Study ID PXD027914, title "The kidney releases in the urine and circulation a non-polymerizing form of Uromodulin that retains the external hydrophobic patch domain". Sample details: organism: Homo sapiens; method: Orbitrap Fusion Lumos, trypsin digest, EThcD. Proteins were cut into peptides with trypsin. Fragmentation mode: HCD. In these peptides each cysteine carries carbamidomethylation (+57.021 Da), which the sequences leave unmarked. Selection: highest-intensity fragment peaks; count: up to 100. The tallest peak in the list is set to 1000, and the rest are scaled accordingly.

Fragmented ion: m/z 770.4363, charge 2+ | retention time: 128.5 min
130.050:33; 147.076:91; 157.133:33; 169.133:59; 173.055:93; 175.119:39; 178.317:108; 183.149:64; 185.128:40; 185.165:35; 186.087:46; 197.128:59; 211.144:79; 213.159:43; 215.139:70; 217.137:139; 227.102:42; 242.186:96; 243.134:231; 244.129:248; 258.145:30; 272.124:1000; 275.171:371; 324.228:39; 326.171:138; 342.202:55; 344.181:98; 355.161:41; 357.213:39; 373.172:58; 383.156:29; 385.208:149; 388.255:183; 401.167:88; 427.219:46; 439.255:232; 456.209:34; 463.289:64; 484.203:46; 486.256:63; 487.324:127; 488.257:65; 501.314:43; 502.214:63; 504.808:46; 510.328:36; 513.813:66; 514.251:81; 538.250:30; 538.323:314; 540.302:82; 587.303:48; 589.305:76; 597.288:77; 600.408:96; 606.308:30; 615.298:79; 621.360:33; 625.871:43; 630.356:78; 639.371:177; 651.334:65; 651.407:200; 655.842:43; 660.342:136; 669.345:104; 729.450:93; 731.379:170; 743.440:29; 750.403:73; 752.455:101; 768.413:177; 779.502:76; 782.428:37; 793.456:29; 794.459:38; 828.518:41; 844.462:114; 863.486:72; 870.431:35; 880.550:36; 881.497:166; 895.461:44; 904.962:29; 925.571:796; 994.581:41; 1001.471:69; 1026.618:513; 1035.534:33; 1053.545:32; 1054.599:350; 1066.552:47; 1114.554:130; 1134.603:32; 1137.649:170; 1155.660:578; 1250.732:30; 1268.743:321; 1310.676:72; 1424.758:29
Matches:
1) DGVIETPVELVIKQ: 75%
2) DGVIETPVELVLKQ: 25%
I/L variants: identical fragment masses.
Observed mass: 1538.858 Da
Peak identities under the best match: 272.124 [b3], 925.571 [y8], 1155.660 [y10], 1026.618 [y9], 275.171 [y2], 1268.743 [y11], 538.323 [internal PVELV], 244.129 [a3], 439.255 [internal PVEL], 243.134 [internal IE], 651.407 [internal PVELVI], 388.255 [y3], 1137.649 [y10-H2O], 385.208 [b4], 326.171 [internal PVE], 487.324 [y4], 344.181 [internal IET], 600.408 [y5], 242.186 [internal IK], 729.450 [y6], 173.055 [b2], 147.076 [y1], 514.251 [b5], 615.298 [b6], 597.288 [b6-H2O], 215.139 [internal IE-CO], 513.813 [y9^2], 463.289 [y8^2], 486.256 [a5], 197.128 [internal PV], 169.133 [internal PV-CO], 342.202 [internal VIE], 587.303 [a6], 427.219 [internal ETPV], 504.808 [y9-H2O^2], 625.871 [y11-H2O^2], 213.159 [internal VI], 828.518 [y7], 357.213 [a4], 185.165 [internal VI-CO], 130.050 [y1-NH3], 1035.534 [b10-H2O], 1134.603 [b11-H2O], 1053.545 [b10], 258.145 [y2-NH3], 1250.732 [y11-H2O]
Further peaks fit a co-eluting peptide: MIATSERPDIPVIEANANVPLLAATGNAAR/4 at m/z 769.66, with 175.119 [y1], 488.257 [y5], 589.305 [y6], 660.342 [y7], 731.379 [y8], 844.462 [y9], 1001.471 [b9], 1054.599 [y11], 1114.554 [b10], 1310.676 [b12]